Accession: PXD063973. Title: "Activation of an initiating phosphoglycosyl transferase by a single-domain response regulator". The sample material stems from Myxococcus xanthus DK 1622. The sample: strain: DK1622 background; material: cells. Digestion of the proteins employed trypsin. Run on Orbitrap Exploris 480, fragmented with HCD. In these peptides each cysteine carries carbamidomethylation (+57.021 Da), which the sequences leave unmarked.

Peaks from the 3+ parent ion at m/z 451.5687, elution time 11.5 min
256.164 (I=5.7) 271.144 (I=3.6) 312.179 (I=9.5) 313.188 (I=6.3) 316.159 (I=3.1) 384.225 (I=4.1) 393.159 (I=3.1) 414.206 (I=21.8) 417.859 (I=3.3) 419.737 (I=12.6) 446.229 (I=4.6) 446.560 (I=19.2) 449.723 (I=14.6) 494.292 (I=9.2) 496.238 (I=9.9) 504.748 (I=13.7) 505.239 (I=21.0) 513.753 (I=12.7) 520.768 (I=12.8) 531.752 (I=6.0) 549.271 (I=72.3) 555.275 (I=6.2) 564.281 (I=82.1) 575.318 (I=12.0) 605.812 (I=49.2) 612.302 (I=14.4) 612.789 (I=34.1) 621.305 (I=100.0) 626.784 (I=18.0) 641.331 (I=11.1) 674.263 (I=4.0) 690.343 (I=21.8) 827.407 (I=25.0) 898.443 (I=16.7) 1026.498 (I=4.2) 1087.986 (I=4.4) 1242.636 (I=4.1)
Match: AALAQAHDTVEAR
Confidence in the match: very strong
Modifications: none
Formula: C56H93N19O20
Monoisotopic mass: 1351.6844 Da
Precursor mass error: -0.1 ppm
Cleavages seen: 8 of 12
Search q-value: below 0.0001
Source protein: DUF4340 domain-containing protein (MXAN_0446, Q1DF57)
Position in protein: 258-270
Precursor neutral mass: 1351.684 Da
Identified fragments: 256.164: b3 | 313.188: internal LAQ | 384.225: internal ALAQ | 414.206: y7^2+ | 449.723: y8^2+ | 504.748: y9-H2O^2+ | 505.239: y9-NH3^2+ | 513.753: y9^2+ | 549.271: y10^2+ | 575.318: y5 | 605.812: y11^2+ | 641.331: y12^2+ | 690.343: y6 | 827.407: y7 | 898.443: y8 | 1026.498: y9